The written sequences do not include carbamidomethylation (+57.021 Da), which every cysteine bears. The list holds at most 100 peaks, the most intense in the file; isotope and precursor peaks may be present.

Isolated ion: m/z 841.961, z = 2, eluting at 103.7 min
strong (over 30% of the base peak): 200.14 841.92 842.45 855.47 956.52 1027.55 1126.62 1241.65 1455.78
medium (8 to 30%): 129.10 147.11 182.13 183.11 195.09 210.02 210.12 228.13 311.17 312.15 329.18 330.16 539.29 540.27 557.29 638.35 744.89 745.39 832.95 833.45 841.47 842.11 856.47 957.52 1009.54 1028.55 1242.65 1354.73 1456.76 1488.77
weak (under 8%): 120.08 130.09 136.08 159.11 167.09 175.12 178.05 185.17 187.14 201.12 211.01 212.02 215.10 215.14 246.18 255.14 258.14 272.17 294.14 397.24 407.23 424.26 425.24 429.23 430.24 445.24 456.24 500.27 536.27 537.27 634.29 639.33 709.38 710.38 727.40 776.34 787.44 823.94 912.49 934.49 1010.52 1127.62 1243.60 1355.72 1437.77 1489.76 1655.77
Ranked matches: {"QVTLDVATPTNLGTPR": 0.99}
Modifications: none; Molecular formula: C72H123N21O25; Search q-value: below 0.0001; From protein: Terribly reduced optic lobes, isoform BD (trol, A0ACD4DAU3); Protein positions: 2229-2244; Taxon: Drosophila melanogaster; Measured neutral mass: 1681.907 Da; Residues the ladder does not order: Q1-V2, P9-L12, G13-T14
Peaks accounted for:
175.12,y1
272.17,y2
430.24,y4
855.47,y8
956.52,y9
1027.55,y10
1126.62,y11
1241.65,y12
1354.73,y13
1455.78,y14
228.13,b2
329.18,b3
557.29,b5
727.40,b7
255.14,y2-NH3
1010.52,y10-NH3
1437.77,y14-H2O
210.12,b2-H2O
311.17,b3-H2O
312.15,b3-NH3
424.26,b4-H2O
425.24,b4-NH3
539.29,b5-H2O
540.27,b5-NH3
638.35,b6-H2O
639.33,b6-NH3
200.14,a2
832.95,parent-H2O²⁺
183.11,internal VT-H2O
187.14,internal TL-CO
201.12,internal VT
215.10,internal DV
215.14,internal TL
330.16,internal TLD
429.23,internal VTLD
833.45,parent-H2O²⁺ isotope
856.47,y8 isotope
957.52,y9 isotope
1028.55,y10 isotope
1127.62,y11 isotope
1242.65,y12 isotope

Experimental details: Taxonomy: Drosophila melanogaster. Sample conditions: material: whole larvae lysate; extract: anti-Myc immunoprecipitation. Digested with trypsin. Acquisition was done on Q Exactive.